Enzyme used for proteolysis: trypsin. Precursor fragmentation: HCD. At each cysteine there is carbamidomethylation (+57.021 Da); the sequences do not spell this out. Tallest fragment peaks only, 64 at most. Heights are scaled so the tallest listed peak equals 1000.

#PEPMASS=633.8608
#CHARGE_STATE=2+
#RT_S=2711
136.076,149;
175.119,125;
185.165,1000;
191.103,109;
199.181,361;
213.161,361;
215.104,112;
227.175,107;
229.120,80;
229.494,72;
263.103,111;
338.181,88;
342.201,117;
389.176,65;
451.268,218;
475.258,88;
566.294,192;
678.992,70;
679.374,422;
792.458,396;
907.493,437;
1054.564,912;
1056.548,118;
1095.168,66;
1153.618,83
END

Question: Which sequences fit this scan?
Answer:
* LVFDILDLYR [secure, 99%]

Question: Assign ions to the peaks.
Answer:
136.076: Y immonium
175.119: y1
185.165: a2
199.181: IL-28 internal
213.161: b2
227.175: IL internal
229.120: DI internal
263.103: FD internal
338.181: y2
342.201: DIL internal
451.268: y3
475.258: b4
566.294: y4
679.374: y5
792.458: y6
907.493: y7
1054.564: y8
1153.618: y9